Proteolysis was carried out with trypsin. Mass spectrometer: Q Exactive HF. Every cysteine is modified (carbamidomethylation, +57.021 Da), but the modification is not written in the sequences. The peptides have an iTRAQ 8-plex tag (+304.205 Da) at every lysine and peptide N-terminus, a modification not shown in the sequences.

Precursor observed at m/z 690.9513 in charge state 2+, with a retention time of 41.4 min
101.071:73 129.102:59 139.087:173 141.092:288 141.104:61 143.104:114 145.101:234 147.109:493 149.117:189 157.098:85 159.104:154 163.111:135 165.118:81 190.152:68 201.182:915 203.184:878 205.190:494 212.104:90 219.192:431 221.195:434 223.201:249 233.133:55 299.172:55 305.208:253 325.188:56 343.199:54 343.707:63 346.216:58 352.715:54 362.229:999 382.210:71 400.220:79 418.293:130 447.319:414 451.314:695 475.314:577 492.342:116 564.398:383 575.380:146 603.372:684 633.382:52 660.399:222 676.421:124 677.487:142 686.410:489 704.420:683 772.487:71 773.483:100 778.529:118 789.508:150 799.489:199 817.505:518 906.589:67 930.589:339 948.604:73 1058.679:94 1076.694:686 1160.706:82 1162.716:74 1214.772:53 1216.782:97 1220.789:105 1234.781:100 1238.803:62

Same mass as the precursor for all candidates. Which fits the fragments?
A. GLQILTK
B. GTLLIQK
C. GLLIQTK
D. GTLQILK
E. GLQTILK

E. Matching the b and y ions to the spectrum gives 7 for A, 3 for B, 5 for C, 7 for D and 11 for E.

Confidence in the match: 0.99
Assignments: imm(Q) 101.07; intact tag 305.21; b1 362.23; a2 447.32; y1 451.31; b2 475.31; y2 564.40; a3 575.38; b3 603.37; a4 676.42; y3 677.49; b4-H2O 686.41; b4 704.42; y4 778.53; a5 789.51; b5-H2O 799.49; b5 817.51; y5 906.59; b6 930.59